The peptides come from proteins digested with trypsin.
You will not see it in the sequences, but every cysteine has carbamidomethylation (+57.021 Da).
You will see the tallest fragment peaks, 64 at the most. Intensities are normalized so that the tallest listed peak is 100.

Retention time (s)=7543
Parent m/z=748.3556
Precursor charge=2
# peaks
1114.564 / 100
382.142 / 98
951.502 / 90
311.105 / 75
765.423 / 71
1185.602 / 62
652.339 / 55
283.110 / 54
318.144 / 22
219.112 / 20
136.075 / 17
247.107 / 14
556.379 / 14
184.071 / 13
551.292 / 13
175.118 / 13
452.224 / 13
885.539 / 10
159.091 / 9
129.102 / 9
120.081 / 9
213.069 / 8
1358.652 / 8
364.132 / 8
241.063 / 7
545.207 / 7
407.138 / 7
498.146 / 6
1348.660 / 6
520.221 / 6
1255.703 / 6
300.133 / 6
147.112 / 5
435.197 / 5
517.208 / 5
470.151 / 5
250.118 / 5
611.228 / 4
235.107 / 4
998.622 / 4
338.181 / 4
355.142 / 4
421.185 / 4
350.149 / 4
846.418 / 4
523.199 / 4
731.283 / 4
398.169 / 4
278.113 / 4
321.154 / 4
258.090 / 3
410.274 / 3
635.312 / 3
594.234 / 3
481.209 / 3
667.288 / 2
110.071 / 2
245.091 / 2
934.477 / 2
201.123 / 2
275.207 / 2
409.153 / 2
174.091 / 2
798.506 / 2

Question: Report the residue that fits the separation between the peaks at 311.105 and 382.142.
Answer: Gap 71.037: alanine (A), residue mass 71.037.

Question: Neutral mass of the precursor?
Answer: 1494.697 Da = 2 × (m/z − 1.00728).

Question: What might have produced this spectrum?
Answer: M[+15.9949]YAYWITVNYR
Conf.: near certain

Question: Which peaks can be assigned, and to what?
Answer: immonium Y 136.075; immonium W 159.091; y1 175.118; TV internal 201.123; YA internal 235.107; b2-CH4SO 247.107; NY-CO internal 250.118; NY internal 278.113; a2 283.110; b2 311.105; b3-CH4SO 318.144; y2-NH3 321.154; y2 338.181; YW internal 350.149; b3-H2O 364.132; b3 382.142; YAY internal 398.169; AYW internal 421.185; y3-NH3 435.197; y3 452.224; b4-CH4SO 481.209; a4 517.208; b4 545.207; y4 551.292; y5-NH3 635.312; y5 652.339; b5-CH4SO 667.288; b5 731.283; y6 765.423; y7-NH3 934.477; y7 951.502; y8 1114.564; y9 1185.602; y10 1348.660

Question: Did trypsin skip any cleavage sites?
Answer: No site was missed.

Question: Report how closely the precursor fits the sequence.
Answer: The calculated m/z is 748.3556, so the error is +0.1 ppm.

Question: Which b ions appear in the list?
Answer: b2, b3, b4 and b5.

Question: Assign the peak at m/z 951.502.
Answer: Ion: y7. m/z: 951.502. Corresponds to the last 7 residues (WITVNYR), charge 1+.